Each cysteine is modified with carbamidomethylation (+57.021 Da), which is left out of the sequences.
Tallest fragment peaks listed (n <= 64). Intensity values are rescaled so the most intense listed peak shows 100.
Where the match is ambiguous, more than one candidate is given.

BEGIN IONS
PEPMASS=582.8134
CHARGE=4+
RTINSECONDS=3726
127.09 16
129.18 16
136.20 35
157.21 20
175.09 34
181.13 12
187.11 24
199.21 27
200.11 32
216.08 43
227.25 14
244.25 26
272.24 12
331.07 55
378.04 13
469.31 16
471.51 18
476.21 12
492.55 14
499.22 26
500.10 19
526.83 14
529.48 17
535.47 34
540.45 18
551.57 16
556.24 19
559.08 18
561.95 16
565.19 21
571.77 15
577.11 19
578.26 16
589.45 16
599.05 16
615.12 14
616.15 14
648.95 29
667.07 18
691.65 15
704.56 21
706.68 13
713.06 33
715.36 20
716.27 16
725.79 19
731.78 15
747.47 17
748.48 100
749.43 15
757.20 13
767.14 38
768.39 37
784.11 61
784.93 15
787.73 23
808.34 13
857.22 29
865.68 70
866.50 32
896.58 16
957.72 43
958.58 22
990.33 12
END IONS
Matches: {"SQAQAIYAAQNLGHFGLNLRR": "confident, 99%"}
Monoisotopic mass: 2327.2247 Da
Bond coverage: 10 of 20
Species: Methylorubrum extorquens
Precursor neutral mass: 2327.224 Da
Order not shown by the fragments: S1-Q2, A3-Q4, A5-I6, N11-L12, G13-L19
Fragment annotation: 748.48 y13^2+, 865.68 y15^2+, 784.11 y14^2+, 331.07 y2, 216.08 b2, 957.72 y17^2+, 136.20 Y immonium, 175.09 y1, 535.47 y9^2+, 713.06 y12^2+, 648.95 y11^2+

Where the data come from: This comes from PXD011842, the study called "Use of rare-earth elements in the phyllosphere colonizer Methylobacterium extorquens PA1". The biological source of the sample is Methylorubrum extorquens PA1. Experimental condition: strain: PA1; material: bacterial cells. Digestion: trypsin. Fragment spectra were generated by HCD and measured on Orbitrap Fusion. Fragment tolerance: 0.5 m/z.